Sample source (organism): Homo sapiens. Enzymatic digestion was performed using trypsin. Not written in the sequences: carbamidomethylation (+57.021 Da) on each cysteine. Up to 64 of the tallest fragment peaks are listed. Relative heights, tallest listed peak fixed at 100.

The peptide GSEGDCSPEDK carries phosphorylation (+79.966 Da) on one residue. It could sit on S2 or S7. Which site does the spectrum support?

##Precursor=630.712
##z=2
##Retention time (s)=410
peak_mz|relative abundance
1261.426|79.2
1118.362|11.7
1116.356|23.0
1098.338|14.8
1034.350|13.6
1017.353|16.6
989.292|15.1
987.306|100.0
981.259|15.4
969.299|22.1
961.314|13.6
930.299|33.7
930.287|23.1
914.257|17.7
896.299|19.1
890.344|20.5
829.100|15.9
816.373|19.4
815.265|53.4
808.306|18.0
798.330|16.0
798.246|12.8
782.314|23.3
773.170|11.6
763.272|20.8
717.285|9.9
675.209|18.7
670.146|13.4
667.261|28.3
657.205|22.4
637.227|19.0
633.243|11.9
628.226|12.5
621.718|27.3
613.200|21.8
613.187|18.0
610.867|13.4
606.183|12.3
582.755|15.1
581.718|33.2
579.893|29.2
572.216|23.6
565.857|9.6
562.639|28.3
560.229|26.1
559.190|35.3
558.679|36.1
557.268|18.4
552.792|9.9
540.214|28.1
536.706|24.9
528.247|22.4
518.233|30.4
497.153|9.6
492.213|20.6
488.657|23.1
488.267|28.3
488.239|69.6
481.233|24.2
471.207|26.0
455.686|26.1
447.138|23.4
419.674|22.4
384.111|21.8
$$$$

y9 2+ at 558.679, y6 at 815.265 and y8 at 987.306 will fit S7 but will not fit S2. S7 carries the modification: GSEGDCS[Phospho]PEDK.

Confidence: 99%
Ion assignments: y4-NH3 471.207 | y4 488.239 | y5-H3PO4 557.268 | y9 2+ 558.679 | precursor-H3PO4 2+ 581.718 | b6 606.183 | y5-H2O 637.227 | b7-H3PO4 675.209 | y6-H3PO4 717.285 | b7 773.170 | y6-NH3 798.246 | y6 815.265 | y7 930.287 | y8-H2O 969.299 | b9-H2O 981.259 | y8 987.306 | y9-H2O 1098.338 | y9 1116.356